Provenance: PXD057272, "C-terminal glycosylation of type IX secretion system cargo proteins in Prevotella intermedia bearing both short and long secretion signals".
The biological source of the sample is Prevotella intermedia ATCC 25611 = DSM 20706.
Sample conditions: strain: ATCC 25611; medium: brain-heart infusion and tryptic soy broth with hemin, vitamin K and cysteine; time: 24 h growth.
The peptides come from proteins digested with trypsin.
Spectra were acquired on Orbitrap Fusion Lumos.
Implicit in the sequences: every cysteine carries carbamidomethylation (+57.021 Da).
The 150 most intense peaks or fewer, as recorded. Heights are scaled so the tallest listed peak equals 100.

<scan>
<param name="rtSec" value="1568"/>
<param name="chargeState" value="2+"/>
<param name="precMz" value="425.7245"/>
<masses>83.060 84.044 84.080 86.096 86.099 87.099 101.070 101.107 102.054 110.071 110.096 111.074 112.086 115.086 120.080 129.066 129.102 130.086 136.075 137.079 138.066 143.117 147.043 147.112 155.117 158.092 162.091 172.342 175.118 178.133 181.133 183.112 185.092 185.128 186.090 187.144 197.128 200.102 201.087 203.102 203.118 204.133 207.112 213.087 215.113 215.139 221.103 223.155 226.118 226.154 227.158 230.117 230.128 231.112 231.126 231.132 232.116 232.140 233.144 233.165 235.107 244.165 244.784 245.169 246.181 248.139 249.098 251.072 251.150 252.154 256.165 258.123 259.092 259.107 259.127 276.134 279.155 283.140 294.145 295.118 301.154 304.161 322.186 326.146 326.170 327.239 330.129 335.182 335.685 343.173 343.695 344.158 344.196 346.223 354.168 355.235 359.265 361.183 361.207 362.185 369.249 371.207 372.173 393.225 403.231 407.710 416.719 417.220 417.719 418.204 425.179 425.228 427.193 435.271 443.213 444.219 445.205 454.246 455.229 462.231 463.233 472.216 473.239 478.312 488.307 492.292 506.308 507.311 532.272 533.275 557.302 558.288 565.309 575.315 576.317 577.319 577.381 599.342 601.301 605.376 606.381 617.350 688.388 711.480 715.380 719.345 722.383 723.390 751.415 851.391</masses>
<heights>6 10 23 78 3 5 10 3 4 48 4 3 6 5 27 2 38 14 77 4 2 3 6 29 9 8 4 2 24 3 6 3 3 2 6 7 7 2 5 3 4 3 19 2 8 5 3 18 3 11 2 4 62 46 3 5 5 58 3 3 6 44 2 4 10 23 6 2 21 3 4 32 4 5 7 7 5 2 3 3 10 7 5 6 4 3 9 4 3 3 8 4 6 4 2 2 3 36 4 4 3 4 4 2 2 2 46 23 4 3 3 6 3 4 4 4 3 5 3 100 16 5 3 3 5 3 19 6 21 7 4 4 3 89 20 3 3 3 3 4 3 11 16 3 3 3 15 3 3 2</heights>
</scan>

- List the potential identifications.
  QFLTEGR (0.99)

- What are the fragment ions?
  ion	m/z
y_1 +R	175.118
y_2 +G	232.140
y_3 +E	361.183
y_4 +T	462.231
y_5 +L	575.315
y_6 +F	722.383
b_2 +QF	276.134
y_1-NH3	158.092
y_2-NH3	215.113
y_3-H2O	343.173
y_3-NH3	344.158
y_4-H2O	444.219
y_4-NH3	445.205
y_5-H2O	557.302
y_5-NH3	558.288
y_5-H2O²⁺	279.155
b_2-H2O	258.123
b_2-NH3	259.107
b_3-H2O	371.207
b_4-NH3	473.239
b_5-H2O	601.301
a_1	101.070
a_2	248.139
precursor-H2O²⁺	416.719
internal LT-CO	187.144
internal LT-H2O	197.128
internal LT	215.139
imm. E-H2O	84.044
imm. L/I	86.096
imm. E	102.054
imm. R-NH3	112.086
imm. F	120.080
imm. L/I M+1	87.099
y_2 M+1	233.144
b_2-H2O M+1	259.127
y_3 M+1	362.185
precursor-H2O²⁺ M+1	417.220
precursor-H2O²⁺ M+2	417.719
y_4 M+1	463.233
y_5 M+1	576.317
y_5 M+2	577.319
y_6 M+1	723.390
Further peaks fit a co-eluting peptide: HLLAAVPK, charge 2, m/z 424.77; its peaks: y_1 147.112, y_2 244.165, b_2 251.150, b_4 435.271, b_5 506.308, b_6 605.376, y_7 711.480